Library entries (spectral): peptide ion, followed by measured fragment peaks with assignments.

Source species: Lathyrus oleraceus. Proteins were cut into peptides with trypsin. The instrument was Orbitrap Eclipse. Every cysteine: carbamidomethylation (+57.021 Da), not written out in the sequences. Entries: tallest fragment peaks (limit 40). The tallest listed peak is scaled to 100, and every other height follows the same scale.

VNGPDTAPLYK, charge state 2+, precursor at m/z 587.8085
mz[127.086] = 11,
mz[129.102] = 8 (y1-H2O),
mz[130.086] = 9 (y1-NH3),
mz[136.075] = 9 (immonium Y),
mz[147.112] = 15 (y1),
mz[169.097] = 15 (int. AP),
mz[186.123] = 6 (a2),
mz[197.092] = 15 (b2-NH3),
mz[211.144] = 7 (int. PL),
mz[213.087] = 6 (int. PD),
mz[214.118] = 22 (b2),
mz[224.103] = 7,
mz[253.129] = 6 (b3-H2O),
mz[270.108] = 9 (int. GPD),
mz[271.140] = 10 (b3),
mz[310.176] = 32 (y2),
mz[323.171] = 6,
mz[374.207] = 8 (int. PLY),
mz[423.259] = 5 (y3),
mz[443.737] = 12 (y8-H2O²⁺),
mz[450.162] = 7,
mz[452.743] = 51 (y8²⁺),
mz[481.253] = 10 (y9²⁺),
mz[520.313] = 100 (y4),
mz[520.756] = 17,
mz[521.202] = 9,
mz[529.270] = 6 (y10-H2O²⁺),
mz[539.212] = 5,
mz[570.291] = 6,
mz[578.802] = 7 (prec-H2O²⁺),
mz[591.350] = 34 (y5),
mz[692.397] = 39 (y6),
mz[789.413] = 7 (y7-H2O),
mz[807.424] = 40 (y7),
mz[904.475] = 30 (y8),
mz[961.497] = 57 (y9),
mz[971.481] = 6,
mz[1040.501] = 7,
mz[1058.513] = 17 (y10-NH3),
mz[1075.538] = 6 (y10)
ID confidence: almost certain

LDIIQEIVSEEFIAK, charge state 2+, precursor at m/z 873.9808
mz[120.080] = 13 (immonium F),
mz[147.112] = 11 (y1),
mz[199.180] = 18,
mz[201.123] = 23 (a2),
mz[218.150] = 29 (y2),
mz[229.118] = 49 (b2),
mz[242.150] = 25 (int. IQ),
mz[258.108] = 16 (int. QE),
mz[314.207] = 13 (a3),
mz[331.234] = 19 (y3),
mz[342.202] = 100 (b3),
mz[346.124] = 18 (int. SEE),
mz[354.166] = 12,
mz[371.192] = 31 (int. IQE),
mz[427.291] = 15 (a4),
mz[445.194] = 12 (int. VSEE),
mz[453.236] = 16 (y8-NH3²⁺),
mz[455.288] = 14 (b4),
mz[470.261] = 16 (int. DIIQ),
mz[478.302] = 27 (y4),
mz[484.277] = 13 (int. IIQE),
mz[493.193] = 20 (int. SEEF),
mz[592.264] = 11,
mz[599.303] = 19,
mz[606.278] = 15,
mz[607.345] = 25 (y5),
mz[637.834] = 16 (y11-H2O²⁺),
mz[687.327] = 14,
mz[705.349] = 17,
mz[712.387] = 29 (b6),
mz[736.386] = 17 (y6),
mz[823.420] = 89 (y7),
mz[922.487] = 93 (y8),
mz[1035.571] = 70 (y9),
mz[1164.613] = 84 (y10),
mz[1261.731] = 19,
mz[1274.650] = 11,
mz[1275.645] = 42 (y11-NH3),
mz[1292.672] = 78 (y11),
mz[1405.754] = 25 (y12)
ID confidence: almost certain

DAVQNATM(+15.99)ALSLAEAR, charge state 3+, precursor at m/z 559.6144
mz[120.080] = 11,
mz[129.101] = 5,
mz[136.075] = 8,
mz[158.091] = 3 (y1-NH3),
mz[159.075] = 20 (a2),
mz[173.128] = 9 (int. LS-CO),
mz[175.118] = 9 (y1),
mz[187.070] = 15 (b2),
mz[201.122] = 4 (int. LS),
mz[228.133] = 3 (int. VQ),
mz[246.155] = 21 (y2),
mz[286.139] = 9 (b3),
mz[314.145] = 3 (int. QNA),
mz[322.146] = 5,
mz[341.661] = 5,
mz[375.198] = 8 (y3),
mz[415.179] = 13,
mz[446.235] = 35 (y4),
mz[542.235] = 3,
mz[544.220] = 4,
mz[599.279] = 6 (b6),
mz[646.352] = 100 (y6),
mz[655.843] = 4,
mz[671.329] = 5,
mz[682.316] = 6 (b7-H2O),
mz[687.346] = 4 (y13-H2O²⁺),
mz[700.328] = 4 (b7),
mz[711.360] = 3,
mz[712.371] = 4,
mz[759.435] = 19 (y7),
mz[829.349] = 4 (b8-H2O),
mz[830.472] = 18 (y8),
mz[847.359] = 4 (b8),
mz[848.473] = 5,
mz[859.446] = 5,
mz[868.551] = 5,
mz[901.374] = 4 (b9-NH3),
mz[913.507] = 5 (y9-CH4SO),
mz[918.401] = 8 (b9),
mz[977.510] = 4 (y9)
ID confidence: almost certain

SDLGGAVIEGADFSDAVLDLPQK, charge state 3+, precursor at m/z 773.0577
mz[120.081] = 34 (immonium F),
mz[147.113] = 5 (y1),
mz[185.165] = 7,
mz[203.066] = 7 (b2),
mz[226.119] = 19 (int. PQ),
mz[235.108] = 8 (int. FS),
mz[257.162] = 6 (y2-H2O),
mz[258.145] = 6 (y2-NH3),
mz[275.172] = 5 (y2),
mz[285.156] = 6 (int. GGAV),
mz[337.188] = 7,
mz[350.135] = 5 (int. DFS),
mz[355.124] = 5,
mz[372.225] = 100 (y3),
mz[373.135] = 6 (int. EGAD),
mz[398.241] = 9 (y7-NH3²⁺),
mz[473.236] = 5 (a6),
mz[483.221] = 17 (b6-H2O),
mz[485.310] = 43 (y4),
mz[486.225] = 5,
mz[501.232] = 25 (b6),
mz[572.305] = 10,
mz[582.291] = 13 (b7-H2O),
mz[593.218] = 5,
mz[600.322] = 53,
mz[695.379] = 7 (b8-H2O),
mz[704.256] = 5,
mz[713.416] = 95 (y6),
mz[722.267] = 8,
mz[812.491] = 39 (y7),
mz[835.349] = 11,
mz[842.426] = 12 (b9),
mz[883.524] = 24 (y8),
mz[970.488] = 6 (b11),
mz[998.555] = 25 (y9),
mz[1085.560] = 36,
mz[1232.634] = 11,
mz[1347.676] = 8 (y12),
mz[1475.741] = 7 (y14),
mz[1505.683] = 6 (b16)
ID confidence: almost certain

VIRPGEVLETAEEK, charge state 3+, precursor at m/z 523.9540
mz[102.054] = 3 (immonium E),
mz[120.080] = 5,
mz[129.102] = 8 (y1-H2O),
mz[130.086] = 4 (y1-NH3),
mz[136.075] = 4,
mz[147.112] = 7 (y1),
mz[173.092] = 4 (int. TA),
mz[185.164] = 9 (a2),
mz[201.086] = 4 (int. AE),
mz[215.138] = 8 (int. LE-CO),
mz[243.134] = 5 (int. LE),
mz[258.145] = 11 (y2-H2O),
mz[276.155] = 13 (y2),
mz[284.124] = 5 (int. PGE),
mz[326.693] = 6 (b6²⁺),
mz[362.230] = 5,
mz[369.261] = 6 (b3),
mz[376.226] = 4 (b7²⁺),
mz[387.188] = 9 (y3-H2O),
mz[405.198] = 6 (y3),
mz[431.177] = 5 (int. ETAE),
mz[440.224] = 3 (int. RPGE),
mz[476.235] = 15 (y4),
mz[514.298] = 5,
mz[577.283] = 37 (y5),
mz[624.383] = 11 (a6),
mz[652.377] = 100 (b6),
mz[670.328] = 4,
mz[679.352] = 12 (y12²⁺),
mz[688.315] = 19 (y6-H2O),
mz[706.325] = 48 (y6),
mz[723.451] = 16 (a7),
mz[726.890] = 4 (y13-H2O²⁺),
mz[735.893] = 10 (y13²⁺),
mz[751.446] = 76 (b7),
mz[801.401] = 4 (y7-H2O),
mz[819.409] = 25 (y7),
mz[836.535] = 8 (a8),
mz[864.529] = 15 (b8),
mz[993.570] = 4 (b9)
ID confidence: almost certain

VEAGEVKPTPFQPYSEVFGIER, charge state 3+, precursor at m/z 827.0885
mz[129.102] = 8,
mz[175.119] = 5 (y1),
mz[201.123] = 29 (a2),
mz[229.119] = 29 (b2),
mz[233.129] = 12 (int. PY-CO),
mz[258.109] = 6 (int. EAG),
mz[261.124] = 4 (int. PY),
mz[300.156] = 5 (b3),
mz[357.177] = 7 (b4),
mz[373.188] = 9 (int. PFQ),
mz[474.269] = 9 (y4),
mz[486.220] = 7 (b5),
mz[571.302] = 5,
mz[585.290] = 5 (b6),
mz[598.803] = 14 (y10²⁺),
mz[621.338] = 17 (y5),
mz[653.828] = 8 (y11-H2O²⁺),
mz[683.373] = 5,
mz[699.384] = 11,
mz[720.405] = 13 (y6),
mz[742.405] = 4,
mz[798.451] = 4,
mz[849.448] = 10 (y7),
mz[884.454] = 5,
mz[911.485] = 8 (b9),
mz[927.496] = 5,
mz[936.481] = 38 (y8),
mz[944.521] = 5,
mz[947.991] = 6 (y16²⁺),
mz[984.515] = 6,
mz[1055.554] = 13,
mz[1090.556] = 4 (y19²⁺),
mz[1099.543] = 17 (y9),
mz[1126.077] = 12 (y20²⁺),
mz[1155.606] = 10 (b11),
mz[1196.596] = 100 (y10),
mz[1283.665] = 15 (b12),
mz[1324.655] = 4 (y11),
mz[1568.774] = 4 (y13),
mz[1766.873] = 6 (y15)
ID confidence: almost certain